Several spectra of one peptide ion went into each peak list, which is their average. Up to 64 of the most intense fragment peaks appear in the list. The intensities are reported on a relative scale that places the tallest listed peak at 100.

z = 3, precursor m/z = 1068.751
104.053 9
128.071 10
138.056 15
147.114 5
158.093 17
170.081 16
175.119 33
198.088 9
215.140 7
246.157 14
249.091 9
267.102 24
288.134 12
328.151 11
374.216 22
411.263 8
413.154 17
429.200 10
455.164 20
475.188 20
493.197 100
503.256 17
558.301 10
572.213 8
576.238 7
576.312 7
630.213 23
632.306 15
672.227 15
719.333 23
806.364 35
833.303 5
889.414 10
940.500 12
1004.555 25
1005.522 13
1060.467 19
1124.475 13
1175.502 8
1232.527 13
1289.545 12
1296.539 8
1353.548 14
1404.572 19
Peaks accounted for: 175.119 = y1, 246.157 = y2, 374.216 = y3, 503.256 = y4, 632.306 = y5, 719.333 = y6, 806.364 = y7, 1124.475 = y10, 1296.539 = y12, 1353.548 = y13, 833.303 = b9, 158.093 = y1-17, 889.414 = y8-64, 1060.467 = y10-64, 1175.502 = y11-64, 1232.527 = y12-64, 1289.545 = y13-64, 630.213 = b7-17, 104.053 = immonium M
Top candidate: N[Deamidated]ASNDGSEGMLGAGTGMDANGGN[Deamidated]GNM[Oxidation]SSEEQAR 40%; NASN[Deamidated]DGSEGMLGAGTGMDANGGN[Deamidated]GNM[Oxidation]SSEEQAR 30%; NASNDGSEGMLGAGTGMDAN[Deamidated]GGN[Deamidated]GNM[Oxidation]SSEEQAR 20%
Organism: Escherichia coli

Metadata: The analysed material came from Escherichia coli. The experiment used HCD for fragmentation.